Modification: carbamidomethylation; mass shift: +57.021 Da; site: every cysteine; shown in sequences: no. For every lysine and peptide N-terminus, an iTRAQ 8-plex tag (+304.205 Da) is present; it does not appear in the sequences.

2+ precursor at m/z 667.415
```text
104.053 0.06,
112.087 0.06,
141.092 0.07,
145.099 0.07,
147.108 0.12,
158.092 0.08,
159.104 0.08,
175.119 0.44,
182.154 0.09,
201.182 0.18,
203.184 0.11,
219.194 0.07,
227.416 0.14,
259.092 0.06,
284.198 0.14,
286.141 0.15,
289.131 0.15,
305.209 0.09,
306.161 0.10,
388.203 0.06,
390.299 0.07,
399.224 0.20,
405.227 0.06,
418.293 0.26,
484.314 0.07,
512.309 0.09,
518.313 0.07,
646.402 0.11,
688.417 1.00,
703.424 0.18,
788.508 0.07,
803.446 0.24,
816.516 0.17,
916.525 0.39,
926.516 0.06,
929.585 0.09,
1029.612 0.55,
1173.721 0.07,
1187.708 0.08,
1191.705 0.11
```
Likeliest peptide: IIDGLLVMR
Probability correct: 0.99
Close rivals: nothing close
PTMs: only the fixed ones | Theoretical neutral mass: 1332.8106 Da | Explained intensity: 65% | Bond coverage: 8 of 8 | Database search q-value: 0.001 | Measured neutral mass: 1332.815 Da | Order not shown by the fragments: none
Fragment matches: imm(M) at 104.053, imm(R-NH3) at 112.087, y1-NH3 at 158.092, y1 at 175.119, int GLL at 284.198, int IDG at 286.141, y2-NH3 at 289.131, y2 at 306.161, y3-NH3 at 388.203, a1 at 390.299, int IDGL at 399.224, y3 at 405.227, b1 at 418.293, y4 at 518.313, b3 at 646.402, y6 at 688.417, b4 at 703.424, y7 at 803.446, b5 at 816.516, y8 at 916.525, b6 at 929.585

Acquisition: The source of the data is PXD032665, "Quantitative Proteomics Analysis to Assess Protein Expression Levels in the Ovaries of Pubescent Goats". In terms of species, the sample is from Capra hircus. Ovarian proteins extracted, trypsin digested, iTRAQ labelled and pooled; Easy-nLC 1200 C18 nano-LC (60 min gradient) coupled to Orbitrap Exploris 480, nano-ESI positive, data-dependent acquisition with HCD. Conditions of this sample: strain: Anhui white goat; material: ovary; itraq mix: prepubertal and pubertal ovaries. Digestion was done with trypsin.